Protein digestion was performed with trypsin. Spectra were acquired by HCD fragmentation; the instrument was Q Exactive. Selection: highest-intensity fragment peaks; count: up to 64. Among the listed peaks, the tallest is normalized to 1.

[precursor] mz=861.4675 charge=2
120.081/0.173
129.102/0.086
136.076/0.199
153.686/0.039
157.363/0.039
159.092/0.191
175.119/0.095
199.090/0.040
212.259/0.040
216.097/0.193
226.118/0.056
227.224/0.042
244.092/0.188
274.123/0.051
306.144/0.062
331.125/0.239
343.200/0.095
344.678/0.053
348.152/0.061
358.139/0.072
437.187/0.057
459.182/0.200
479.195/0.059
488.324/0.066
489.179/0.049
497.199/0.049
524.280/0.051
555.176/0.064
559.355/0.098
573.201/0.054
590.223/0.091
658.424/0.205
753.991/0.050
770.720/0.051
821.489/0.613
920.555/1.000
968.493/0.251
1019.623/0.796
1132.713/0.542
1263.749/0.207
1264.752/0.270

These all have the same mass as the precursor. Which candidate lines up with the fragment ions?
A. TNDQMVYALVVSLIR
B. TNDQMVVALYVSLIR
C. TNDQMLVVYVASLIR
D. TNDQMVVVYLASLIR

C
Count the b and y ions that match: 8 for A, 8 for B, 13 for C and 9 for D.

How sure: 99%
Fragment matches:
920.555 y8
1019.623 y9
821.489 y7
1132.713 y10
1264.752 y11+i
331.125 b3
1263.749 y11
658.424 y6
459.182 b4
136.076 Y immonium
216.097 b2
244.092 internal DQ
559.355 y5
175.119 y1
590.223 b5
488.324 y4
573.201 b5-17
489.179 internal NDQM